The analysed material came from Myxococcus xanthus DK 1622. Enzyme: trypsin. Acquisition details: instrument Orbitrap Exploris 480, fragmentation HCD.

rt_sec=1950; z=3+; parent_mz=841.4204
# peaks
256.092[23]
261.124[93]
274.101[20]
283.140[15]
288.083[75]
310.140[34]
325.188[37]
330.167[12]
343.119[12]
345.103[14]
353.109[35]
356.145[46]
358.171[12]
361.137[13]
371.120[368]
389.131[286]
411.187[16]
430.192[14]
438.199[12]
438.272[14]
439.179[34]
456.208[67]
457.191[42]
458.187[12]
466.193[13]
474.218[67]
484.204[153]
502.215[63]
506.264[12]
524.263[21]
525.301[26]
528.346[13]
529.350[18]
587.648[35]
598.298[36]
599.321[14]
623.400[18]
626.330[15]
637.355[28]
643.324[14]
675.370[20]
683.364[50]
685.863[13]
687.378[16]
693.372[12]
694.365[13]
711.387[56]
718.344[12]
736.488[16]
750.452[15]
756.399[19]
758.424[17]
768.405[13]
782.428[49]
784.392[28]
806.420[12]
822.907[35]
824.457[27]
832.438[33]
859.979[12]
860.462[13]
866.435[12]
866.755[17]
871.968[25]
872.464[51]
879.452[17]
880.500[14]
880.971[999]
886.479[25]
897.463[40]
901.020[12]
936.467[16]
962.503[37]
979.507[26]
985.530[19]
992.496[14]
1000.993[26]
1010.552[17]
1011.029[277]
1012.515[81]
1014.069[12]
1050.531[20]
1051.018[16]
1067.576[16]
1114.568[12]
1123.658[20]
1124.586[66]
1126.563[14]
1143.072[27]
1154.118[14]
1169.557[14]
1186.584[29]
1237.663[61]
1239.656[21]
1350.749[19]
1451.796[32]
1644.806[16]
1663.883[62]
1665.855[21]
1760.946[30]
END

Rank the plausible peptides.
- DGDTIPYPPDTIIINDVGSNIHR, probability 99%

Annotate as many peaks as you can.
261.124 = internal PY, 288.083 = b3, 310.140 = internal PPD, 330.167 = internal DTI, 358.171 = internal VGSN, 361.137 = a4, 371.120 = b4-H2O, 389.131 = b4, 411.187 = internal PPDT, 474.218 = a5, 484.204 = b5-H2O, 502.215 = b5, 626.330 = y5, 637.355 = internal PPDTII, 683.364 = y6, 782.428 = y7, 832.438 = y15(2+), 871.968 = y16-H2O(2+), 872.464 = y16-NH3(2+), 879.452 = y8-H2O, 880.971 = y16(2+), 897.463 = y8, 962.503 = y17(2+), 1011.029 = y18(2+), 1067.576 = y19(2+), 1124.586 = y10, 1237.663 = y11, 1350.749 = y12, 1451.796 = y13, 1663.883 = y15, 1760.946 = y16
Likely also present: WSPNIIGPQSGGAVENLPLHQYEAMGEIQTK, 4+, precursor 841.92. Ions: 598.298 = b5, 675.370 = y6, 711.387 = b6, 768.405 = b7, 1169.557 = y10, 1644.806 = y14